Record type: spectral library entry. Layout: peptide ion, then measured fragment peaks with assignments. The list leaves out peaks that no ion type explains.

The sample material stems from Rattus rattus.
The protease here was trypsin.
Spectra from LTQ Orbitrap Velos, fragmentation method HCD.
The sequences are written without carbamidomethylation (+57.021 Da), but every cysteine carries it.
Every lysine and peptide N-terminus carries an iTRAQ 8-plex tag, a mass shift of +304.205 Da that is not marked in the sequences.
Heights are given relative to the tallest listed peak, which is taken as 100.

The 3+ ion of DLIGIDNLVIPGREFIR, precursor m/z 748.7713
(112.087, 6) (Imm-R-17)
(143.118, 13) (int(IG-28))
(158.093, 6) (y1-17)
(171.113, 10) (int(IG))
(175.119, 52) (y1)
(200.140, 12) (int(NL-28))
(201.124, 12) (int(ID-28))
(228.134, 11) (int(NL))
(229.119, 12) (int(ID))
(230.078, 12) (int(DN))
(286.140, 10) (int(GID))
(311.184, 6) (int(PGR))
(327.203, 8) (int(NLV))
(343.162, 11) (int(IDN))
(399.224, 10) (int(IGID))
(420.237, 100) (b1)
(429.236, 8) (y7-17^2+)
(435.272, 15) (y3)
(437.748, 14) (y7^2+)
(505.326, 12) (a2)
(533.322, 47) (b2)
(564.316, 8) (y4)
(587.292, 5) (int(PGREF))
(618.411, 9) (a3)
(646.406, 28) (b3)
(648.877, 5) (y11-17^2+)
(657.389, 23) (y11^2+)
(700.380, 7) (int(PGREFI))
(703.429, 37) (b4)
(760.411, 8) (y6-17)
(799.953, 5) (y14^2+)
(816.521, 6) (b5)
(857.465, 48) (y7-17)
(874.491, 18) (y7)
(913.540, 6) (b6-18)
(931.539, 20) (b6)
(970.550, 18) (y8-17)
(987.577, 5) (y8)
(1045.583, 19) (b7)
(1069.617, 12) (y9-17)
Confidence in the match: 99%

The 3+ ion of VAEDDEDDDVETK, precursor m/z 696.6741
(102.055, 9) (Imm-E)
(305.209, 19) (tag ion)
(342.092, 13) (int(EDD-18))
(346.090, 13) (int(DDD))
(360.104, 14) (int(EDD))
(376.281, 9) (a1)
(404.278, 100) (b1)
(451.316, 55) (y1)
(475.130, 10) (int(DDED))
(475.316, 41) (b2)
(552.363, 79) (y2)
(604.358, 32) (b3)
(663.396, 31) (y3-18)
(681.406, 59) (y3)
(719.384, 20) (b4)
(834.414, 36) (b5)
(963.458, 20) (b6)
Confidence in the match: 99%

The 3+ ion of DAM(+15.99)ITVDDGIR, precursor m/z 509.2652
(158.092, 5) (y1-17)
(173.128, 12) (int(TV-28))
(175.119, 21) (y1)
(187.144, 3) (int(IT-28))
(197.129, 3) (int(IT-18))
(201.124, 3) (int(TV))
(215.139, 5) (int(IT))
(271.176, 2) (y2-17)
(288.083, 5) (int(DDG))
(305.210, 2) (tag ion)
(328.198, 4) (y3-17)
(345.224, 70) (y3)
(387.151, 2) (int(VDDG))
(420.236, 54) (b1)
(443.225, 3) (y4-17)
(460.251, 33) (y4)
(463.279, 8) (a2)
(491.273, 100) (b2)
(558.251, 3) (y5-17)
(574.311, 21) (b3-64)
(575.276, 36) (y5)
(620.299, 2) (b3-18)
(638.309, 53) (b3)
(674.346, 33) (y6)
(687.395, 2) (b4-64)
(723.399, 2) (a4)
(751.394, 5) (b4)
(757.384, 3) (y7-18)
(775.395, 40) (y7)
(834.430, 3) (b5-18)
(870.467, 3) (y8-18)
(888.478, 12) (y8)
Confidence in the match: 99%

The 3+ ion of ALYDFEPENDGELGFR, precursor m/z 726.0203
(102.055, 16) (Imm-E)
(136.075, 24) (Imm-Y)
(158.092, 3) (y1-17)
(175.119, 14) (y1)
(199.107, 27) (int(EP-28))
(209.092, 3) (int(EP-18))
(227.102, 24) (int(EP))
(230.077, 3) (int(ND))
(235.107, 12) (int(DF-28))
(263.102, 3) (int(DF))
(277.118, 9) (int(FE))
(279.097, 11) (int(YD))
(305.209, 5) (tag ion)
(322.187, 4) (y2)
(341.145, 8) (int(PEN))
(348.251, 4) (a1)
(362.181, 4) (y3-17)
(376.246, 66) (b1)
(379.208, 16) (y3)
(392.180, 5) (int(LYD))
(416.141, 2) (int(ENDG))
(456.172, 9) (int(PEND))
(461.335, 10) (a2)
(475.267, 4) (y4-17)
(489.330, 55) (b2)
(492.292, 22) (y4)
(558.258, 3) (y10-18^2+)
(558.754, 4) (y10-17^2+)
(567.263, 10) (y10^2+)
(621.336, 4) (y5)
(624.398, 8) (a3)
(642.235, 4) (int(PENDGE))
(652.393, 17) (b3)
(678.355, 49) (y6)
(767.420, 100) (b4)
(793.383, 14) (y7)
(886.493, 8) (a5)
(890.399, 6) (y8-17)
(907.425, 35) (y8)
(914.488, 20) (b5)
(1015.535, 6) (a6)
(1018.458, 5) (y9-18)
(1036.468, 15) (y9)
(1043.530, 31) (b6)
(1116.498, 4) (y10-17)
(1133.520, 37) (y10)
Confidence in the match: 99%